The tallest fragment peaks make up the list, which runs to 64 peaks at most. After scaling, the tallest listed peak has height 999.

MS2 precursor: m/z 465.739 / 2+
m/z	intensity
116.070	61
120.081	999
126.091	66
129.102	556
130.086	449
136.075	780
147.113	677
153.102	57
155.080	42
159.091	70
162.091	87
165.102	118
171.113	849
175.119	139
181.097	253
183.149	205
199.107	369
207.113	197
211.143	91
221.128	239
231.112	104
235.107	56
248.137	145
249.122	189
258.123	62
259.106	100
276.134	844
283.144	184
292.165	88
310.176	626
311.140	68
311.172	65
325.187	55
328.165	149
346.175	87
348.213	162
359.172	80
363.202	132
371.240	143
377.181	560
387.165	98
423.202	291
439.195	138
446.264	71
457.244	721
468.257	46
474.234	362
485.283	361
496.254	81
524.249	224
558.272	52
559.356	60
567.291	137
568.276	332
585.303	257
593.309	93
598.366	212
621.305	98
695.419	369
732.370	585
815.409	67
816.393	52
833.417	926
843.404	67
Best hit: PTFQFYK
Estimated confidence: 99%
Other candidates: none
Theoretical neutral mass: 929.4647 Da
Backbone bonds with an ion: 6 of 6
Precursor neutral mass: 929.463 Da
Cleavage: one end was not made by the enzyme
Peak identities: 120.081 immonium F, 129.102 y(1)-H2O, 130.086 y(1)-NH3, 136.075 immonium Y, 147.113 y(1), 171.113 a(2), 181.097 b(2)-H2O, 199.107 b(2), 221.128 internal-TF-CO, 231.112 internal-TF-H2O, 248.137 internal-FQ-CO, 249.122 internal-TF, 276.134 internal-FQ, 283.144 internal-FY-CO, 292.165 y(2)-H2O, 310.176 y(2), 311.140 internal-FY, 328.165 b(3)-H2O, 346.175 b(3), 359.172 internal-TFQ-H2O, 377.181 internal-TFQ, 423.202 internal-FQF, 439.195 internal-QFY, 457.244 y(3), 474.234 b(4), 524.249 internal-TFQF, 567.291 y(4)-H2O, 568.276 y(4)-NH3, 585.303 y(4), 593.309 a(5), 621.305 b(5), 732.370 y(5), 815.409 y(6)-H2O, 816.393 y(6)-NH3, 833.417 y(6)

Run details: Taxon: Mus musculus. FASP digestion (TCEP reduction, iodoacetamide alkylation, trypsin/LysC), C18 StageTip desalting; nanoLC on 50 cm C18 column, 150 min gradient, Orbitrap Exploris 480, data-dependent HCD acquisition, label-free quantification. Proteolysis: trypsin. MS/MS on Orbitrap Exploris 480, fragmentation by HCD.